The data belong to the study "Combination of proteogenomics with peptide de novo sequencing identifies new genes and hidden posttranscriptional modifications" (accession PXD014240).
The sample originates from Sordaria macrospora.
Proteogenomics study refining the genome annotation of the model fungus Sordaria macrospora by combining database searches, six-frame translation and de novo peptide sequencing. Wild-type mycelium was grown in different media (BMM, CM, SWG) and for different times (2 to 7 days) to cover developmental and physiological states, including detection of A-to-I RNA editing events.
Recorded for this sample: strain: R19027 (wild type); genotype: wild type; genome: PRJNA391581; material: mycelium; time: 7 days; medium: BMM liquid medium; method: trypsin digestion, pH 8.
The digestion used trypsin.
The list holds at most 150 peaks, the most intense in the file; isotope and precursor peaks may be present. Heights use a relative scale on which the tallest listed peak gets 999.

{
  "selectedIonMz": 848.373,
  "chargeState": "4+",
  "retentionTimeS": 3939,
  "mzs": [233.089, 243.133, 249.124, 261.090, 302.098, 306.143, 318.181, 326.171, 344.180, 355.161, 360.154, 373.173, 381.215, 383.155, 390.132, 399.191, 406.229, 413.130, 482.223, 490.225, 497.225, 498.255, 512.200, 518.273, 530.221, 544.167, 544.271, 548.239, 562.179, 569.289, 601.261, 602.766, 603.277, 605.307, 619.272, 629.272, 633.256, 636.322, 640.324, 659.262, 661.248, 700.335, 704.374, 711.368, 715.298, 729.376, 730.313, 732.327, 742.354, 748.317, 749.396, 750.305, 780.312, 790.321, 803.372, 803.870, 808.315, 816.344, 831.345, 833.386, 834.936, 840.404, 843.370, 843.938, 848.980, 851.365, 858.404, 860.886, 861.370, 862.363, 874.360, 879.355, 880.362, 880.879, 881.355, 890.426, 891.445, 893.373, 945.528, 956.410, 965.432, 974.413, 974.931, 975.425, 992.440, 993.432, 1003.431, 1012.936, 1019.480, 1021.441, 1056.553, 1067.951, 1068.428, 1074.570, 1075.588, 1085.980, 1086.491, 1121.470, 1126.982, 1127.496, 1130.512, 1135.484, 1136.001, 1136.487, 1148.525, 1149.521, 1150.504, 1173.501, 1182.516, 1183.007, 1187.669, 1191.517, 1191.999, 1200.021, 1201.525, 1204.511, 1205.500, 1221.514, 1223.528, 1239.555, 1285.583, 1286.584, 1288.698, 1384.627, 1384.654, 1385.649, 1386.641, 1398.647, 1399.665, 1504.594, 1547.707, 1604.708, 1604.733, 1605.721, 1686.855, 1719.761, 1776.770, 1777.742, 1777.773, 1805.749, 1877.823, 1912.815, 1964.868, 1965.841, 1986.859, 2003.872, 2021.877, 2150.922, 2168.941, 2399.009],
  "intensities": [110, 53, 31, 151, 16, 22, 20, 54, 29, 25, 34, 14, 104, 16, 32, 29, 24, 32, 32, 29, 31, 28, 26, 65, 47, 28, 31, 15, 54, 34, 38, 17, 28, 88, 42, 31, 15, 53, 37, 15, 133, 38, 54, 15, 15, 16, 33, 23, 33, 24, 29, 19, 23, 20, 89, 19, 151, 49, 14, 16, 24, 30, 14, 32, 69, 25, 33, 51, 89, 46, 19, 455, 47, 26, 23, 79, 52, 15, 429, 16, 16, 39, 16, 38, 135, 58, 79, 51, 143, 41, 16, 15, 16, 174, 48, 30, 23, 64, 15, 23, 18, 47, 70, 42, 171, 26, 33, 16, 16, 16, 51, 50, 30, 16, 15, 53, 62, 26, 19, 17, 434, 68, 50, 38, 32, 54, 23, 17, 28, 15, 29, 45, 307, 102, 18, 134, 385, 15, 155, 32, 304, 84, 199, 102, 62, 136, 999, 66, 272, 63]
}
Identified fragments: int IE 243.133 | int TF 249.124 | b2 261.090 | int EGD 302.098 | int TFG 306.143 | int VFA 318.181 | y6-17^2+ 344.180 | int GEVS 373.173 | y3 381.215 | b3 390.132 | y4 518.273 | b5-18 544.167 | b5 562.179 | y5 605.307 | a6 633.256 | b6 661.248 | y6 704.374 | b7-18 790.321 | b7 808.315 | y15-18^2+ 851.365 | b8 879.355 | b8 iso1 880.362 | y8 890.426 | b9-18 974.413 | b9 992.440 | y9 1019.480 | b10 1121.470 | y21-17^2+ 1126.982 | y10-18 1130.512 | y21^2+ 1135.484 | y10 1148.525 | y10 iso1 1149.521 | y22-17^2+ 1191.517 | y22^2+ 1200.021 | b11-18 1204.511 | y11 1285.583 | y11 iso1 1286.584 | y12 1384.654 | y12 iso1 1385.649 | y12 iso2 1386.641 | y13 1547.707 | y14 1604.733 | y15 1719.761 | y16 1776.770 | y16 iso1 1777.773 | y17 1877.823 | y18 1964.868 | y19-18 2003.872 | y19 2021.877 | y20-18 2150.922 | y20 2168.941 | y22 2399.009
Proposed peptides: {"MEEGDVFAIETFGSTGN(deam)GYVHEEGEVSHYAK": 0.98}
Mods: deamidation on N17; Formula: C148H212N36O54S; Share of listed intensity explained: 61%; Cleavages seen: 25 of 30; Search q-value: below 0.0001; Protein's organism: Sordaria macrospora; Order not shown by the fragments: M1-E2, G4-D5, G24-E25, Y29-K31